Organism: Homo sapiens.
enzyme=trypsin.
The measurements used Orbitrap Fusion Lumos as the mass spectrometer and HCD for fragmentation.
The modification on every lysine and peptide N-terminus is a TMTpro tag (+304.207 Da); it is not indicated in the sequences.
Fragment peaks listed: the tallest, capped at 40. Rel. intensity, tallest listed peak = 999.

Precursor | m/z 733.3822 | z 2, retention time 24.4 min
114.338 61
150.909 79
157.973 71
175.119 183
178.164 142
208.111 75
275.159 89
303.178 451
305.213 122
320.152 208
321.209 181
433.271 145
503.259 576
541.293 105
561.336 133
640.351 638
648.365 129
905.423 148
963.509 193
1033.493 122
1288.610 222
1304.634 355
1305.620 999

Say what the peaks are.
m/z 175.119: y1
m/z 303.178: y2
m/z 503.259: y4
m/z 1033.493: y9
m/z 433.271: b1
m/z 561.336: b2
m/z 648.365: b3
m/z 963.509: b6
m/z 305.213: tag ion

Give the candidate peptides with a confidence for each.
QQSISDAEQR
Certainty: confident, 99%

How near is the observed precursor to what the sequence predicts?
Calculated m/z: 733.3819; error: +0.4 ppm.

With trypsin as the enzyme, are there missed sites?
There are none.

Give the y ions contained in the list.
y1, y2, y4 and y9.

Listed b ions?
b1, b2, b3 and b6.